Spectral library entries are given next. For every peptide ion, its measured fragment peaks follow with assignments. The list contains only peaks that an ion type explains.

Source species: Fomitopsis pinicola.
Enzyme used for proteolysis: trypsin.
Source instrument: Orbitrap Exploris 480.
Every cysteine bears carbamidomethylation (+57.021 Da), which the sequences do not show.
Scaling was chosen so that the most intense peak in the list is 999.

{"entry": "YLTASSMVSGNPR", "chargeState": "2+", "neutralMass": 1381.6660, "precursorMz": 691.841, "peaks": [[136.076, 993, "imm. Y"], [249.159, 908, "a2"], [272.171, 163, "y2"], [277.156, 415, "b2"], [360.190, 245, "b3-H2O"], [378.203, 148, "b3"], [530.271, 526, "y5"], [629.336, 402, "y6"], [760.389, 334, "y7"], [847.410, 390, "y8"], [934.439, 999, "y9"], [1005.482, 558, "y10"], [1106.523, 896, "y11"]]}
Confidence in the match: near certain, 99%

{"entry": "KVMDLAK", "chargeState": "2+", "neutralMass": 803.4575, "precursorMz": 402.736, "peaks": [[129.102, 999, "y1-H2O"], [130.086, 287, "y1-NH3"], [147.113, 346, "y1"], [185.128, 25, "LA internal"], [200.139, 34, "y2-H2O"], [200.176, 30, "a2"], [201.123, 20, "y2-NH3"], [210.162, 26, "b2-H2O"], [211.144, 66, "b2-NH3"], [218.150, 211, "y2"], [228.170, 27, "b2"], [229.118, 21, "DL internal"], [247.074, 66, "MD internal"], [331.234, 146, "y3"], [346.140, 116, "VMD internal"], [360.159, 130, "MDL internal"], [394.221, 115, "prec-NH3++"], [431.199, 49, "MDLA internal"], [446.262, 101, "y4"], [457.209, 75, "b4-NH3"], [459.227, 34, "VMDL internal"], [474.237, 49, "b4"], [570.295, 22, "b5-NH3"], [577.300, 358, "y5"], [658.357, 33, "b6"], [676.369, 376, "y6"]]}
Confidence in the match: near certain, 99%

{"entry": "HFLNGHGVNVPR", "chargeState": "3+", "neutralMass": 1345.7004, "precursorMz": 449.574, "peaks": [[120.081, 469, "imm. F"], [175.120, 319, "y1"], [186.124, 148, "y3++"], [255.145, 374, "y2-NH3"], [257.141, 318, "a2"], [271.138, 122, "GVN internal"], [272.172, 254, "y2"], [285.135, 265, "b2"], [353.676, 327, "b6++"], [380.209, 102, "b3-H2O"], [382.187, 230, "b7++"], [389.719, 211, "y7++"], [418.226, 114, "y8++"], [475.250, 147, "y9++"], [485.283, 407, "y4"], [488.742, 101, "b9++"], [531.795, 123, "y10++"], [541.292, 91, "a5"], [569.284, 274, "b5"], [584.353, 161, "y5"], [605.329, 78, "y11++"], [641.373, 999, "y6"], [949.503, 84, "y9"]]}
Confidence in the match: near certain, 99%

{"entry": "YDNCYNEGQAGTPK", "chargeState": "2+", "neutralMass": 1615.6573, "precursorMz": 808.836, "peaks": [[129.103, 71, "y1-H2O"], [133.043, 95, "imm. C(cam)"], [136.075, 999, "imm. Y"], [147.113, 90, "y1"], [226.155, 117, "y2-H2O"], [244.166, 674, "y2"], [275.081, 162, "NC internal"], [279.098, 223, "b2"], [345.214, 118, "y3"], [384.224, 113, "y4-H2O"], [393.137, 179, "b3"], [402.239, 86, "y4"], [473.272, 165, "y5"], [553.172, 93, "b4"], [640.343, 117, "y7-H2O"], [658.350, 330, "y7"], [769.384, 79, "y8-H2O"], [787.393, 174, "y8"], [901.438, 403, "y9"], [1064.508, 306, "y10"], [1224.528, 188, "y11"]]}
Confidence in the match: near certain, 99%

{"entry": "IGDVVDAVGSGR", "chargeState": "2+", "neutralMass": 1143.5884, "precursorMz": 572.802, "peaks": [[171.113, 764, "b2"], [175.119, 273, "y1"], [286.139, 879, "b3"], [357.214, 258, "a4"], [376.196, 279, "y4"], [385.208, 208, "b4"], [546.301, 561, "y6"], [661.327, 999, "y7"], [760.396, 772, "y8"], [859.466, 259, "y9"]]}
Confidence in the match: near certain, 99%

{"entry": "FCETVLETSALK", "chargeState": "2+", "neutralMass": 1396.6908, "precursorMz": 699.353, "peaks": [[120.081, 999, "imm. F"], [129.103, 174, "y1-H2O"], [147.113, 183, "y1"], [260.199, 166, "y2"], [308.106, 538, "b2"], [519.311, 166, "y5"], [761.443, 395, "y7"], [860.505, 229, "y8"], [961.566, 318, "y9"], [1090.602, 357, "y10"]]}
Confidence in the match: near certain, 99%